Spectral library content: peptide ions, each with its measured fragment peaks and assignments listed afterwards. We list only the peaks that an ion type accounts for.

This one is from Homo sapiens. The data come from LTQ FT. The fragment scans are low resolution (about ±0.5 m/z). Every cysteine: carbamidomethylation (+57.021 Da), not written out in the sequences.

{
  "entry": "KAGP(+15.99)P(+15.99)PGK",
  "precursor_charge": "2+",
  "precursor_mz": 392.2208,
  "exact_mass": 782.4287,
  "mz": [129.12, 200.10, 301.07, 328.35, 370.18, 383.16, 414.21, 415.32, 527.22, 584.45, 585.40, 655.56],
  "intensity": [17, 10, 33, 100, 22, 87, 33, 11, 14, 49, 18, 80],
  "assignment": ["y1-H2O", "b2", "y3", "y7++", "b4", "parent-H2O++", "y4", "y4 M+1", "y5", "y6", "y6 M+1", "y7"]
}
ID confidence: 85%
Other possibilities: KAGP(+15.99)PP(+15.99)GK (prob. 10%)

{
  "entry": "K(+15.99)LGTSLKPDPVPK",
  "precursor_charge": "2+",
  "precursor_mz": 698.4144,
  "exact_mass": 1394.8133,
  "mz": [227.08, 244.09, 440.33, 625.41, 652.32, 689.39, 780.26, 956.57, 957.61, 1053.50, 1134.65, 1152.64, 1153.79],
  "intensity": [3, 40, 19, 2, 3, 14, 3, 68, 11, 2, 2, 100, 28],
  "assignment": ["y2-NH3", "y2", "y4", "b12++", "y6", "parent-H2O++", "y7", "b9", "b9 M+1", "b10", "b11-H2O", "b11", "b11 M+1"]
}
ID confidence: 99%